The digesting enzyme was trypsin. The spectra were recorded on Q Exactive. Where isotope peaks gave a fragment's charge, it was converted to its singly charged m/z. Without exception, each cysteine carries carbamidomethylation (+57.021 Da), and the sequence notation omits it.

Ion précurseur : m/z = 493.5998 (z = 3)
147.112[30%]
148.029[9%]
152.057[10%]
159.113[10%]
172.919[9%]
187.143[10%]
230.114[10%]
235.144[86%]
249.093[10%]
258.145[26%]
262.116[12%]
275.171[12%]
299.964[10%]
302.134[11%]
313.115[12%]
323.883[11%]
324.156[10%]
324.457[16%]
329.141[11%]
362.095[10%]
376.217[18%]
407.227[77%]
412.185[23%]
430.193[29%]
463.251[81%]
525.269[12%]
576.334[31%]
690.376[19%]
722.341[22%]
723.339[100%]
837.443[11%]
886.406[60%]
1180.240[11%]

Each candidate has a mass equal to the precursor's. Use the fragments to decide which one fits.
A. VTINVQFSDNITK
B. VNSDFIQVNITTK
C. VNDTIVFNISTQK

Select C (VNDTIVFNISTQK).

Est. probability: 0.99
What each peak is:
ion	m/z
y1	147.112
y2-NH3	258.145
y2	275.171
b3	329.141
y3	376.217
b4-H2O	412.185
b4	430.193
y4	463.251
b5-H2O	525.269
y5	576.334
y6	690.376
y7	837.443